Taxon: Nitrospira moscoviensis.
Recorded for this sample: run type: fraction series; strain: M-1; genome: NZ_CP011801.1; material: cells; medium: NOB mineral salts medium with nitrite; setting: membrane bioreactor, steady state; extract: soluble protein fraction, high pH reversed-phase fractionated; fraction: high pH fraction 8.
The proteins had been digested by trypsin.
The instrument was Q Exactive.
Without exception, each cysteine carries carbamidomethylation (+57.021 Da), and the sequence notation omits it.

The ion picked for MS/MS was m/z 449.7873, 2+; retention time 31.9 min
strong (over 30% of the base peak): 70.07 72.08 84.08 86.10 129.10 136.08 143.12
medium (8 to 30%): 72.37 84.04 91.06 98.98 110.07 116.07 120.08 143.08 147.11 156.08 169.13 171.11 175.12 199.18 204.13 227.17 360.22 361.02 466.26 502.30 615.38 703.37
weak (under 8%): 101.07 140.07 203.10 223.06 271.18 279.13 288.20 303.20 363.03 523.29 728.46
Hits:
1) AVILAAGVGK, 0.99
PTMs: none | Calculated monoisotopic mass: 897.5648 Da | Precursor mass error: -5.2 ppm | Bonds covered: 7 of 9 | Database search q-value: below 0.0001 | Source protein: Putative Sugar nucleotidyltransferase (NITMOv2_0604, A0A0K2G7Y4) | Position in protein: 3-12 | Organism: Nitrospira moscoviensis | Precursor neutral mass: 897.560 Da | Stretches of unproven order: A1-V2
Fragment annotation: 86.10 imm(L/I), 72.08 imm(V), 143.12 a2, 129.10 y1-18, 84.08 imm(K-17), 171.11 b2, 502.30 y6, 204.13 y2, 147.11 y1, 199.18 internal IL-28, 615.38 y7, 360.22 y4, 227.17 internal IL, 143.08 internal AA, 728.46 y8, 303.20 y3